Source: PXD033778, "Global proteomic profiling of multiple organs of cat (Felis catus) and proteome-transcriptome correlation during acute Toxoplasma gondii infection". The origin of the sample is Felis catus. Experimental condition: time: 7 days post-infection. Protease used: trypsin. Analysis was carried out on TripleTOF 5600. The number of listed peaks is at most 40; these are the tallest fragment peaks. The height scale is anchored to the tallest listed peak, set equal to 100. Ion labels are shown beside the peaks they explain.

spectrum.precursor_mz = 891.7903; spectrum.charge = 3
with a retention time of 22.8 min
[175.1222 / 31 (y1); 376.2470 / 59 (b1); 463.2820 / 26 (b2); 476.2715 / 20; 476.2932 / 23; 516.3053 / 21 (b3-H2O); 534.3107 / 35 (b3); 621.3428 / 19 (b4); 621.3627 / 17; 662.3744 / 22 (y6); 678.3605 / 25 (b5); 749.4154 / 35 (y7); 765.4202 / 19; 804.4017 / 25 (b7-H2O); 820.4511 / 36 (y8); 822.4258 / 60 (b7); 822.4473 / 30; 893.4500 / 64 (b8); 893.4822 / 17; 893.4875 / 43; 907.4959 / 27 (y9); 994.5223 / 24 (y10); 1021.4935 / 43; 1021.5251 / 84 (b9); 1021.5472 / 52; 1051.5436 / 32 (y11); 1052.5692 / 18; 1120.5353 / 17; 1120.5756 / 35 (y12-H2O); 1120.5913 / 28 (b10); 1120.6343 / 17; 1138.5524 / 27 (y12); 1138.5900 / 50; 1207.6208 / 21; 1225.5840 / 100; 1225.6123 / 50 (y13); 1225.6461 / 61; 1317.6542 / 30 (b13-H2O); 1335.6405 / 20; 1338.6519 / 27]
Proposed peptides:
1) [iTRAQ8plex]-ASASGSGAQVGGTISSGSSASSVTVTR: 0.99
Mods: an iTRAQ 8-plex tag on the N-terminus
Mass error: -1.1 ppm
Matched intensity: 57%
Residues whose order the peaks leave open: S6-G7, G11-I14, S22-T26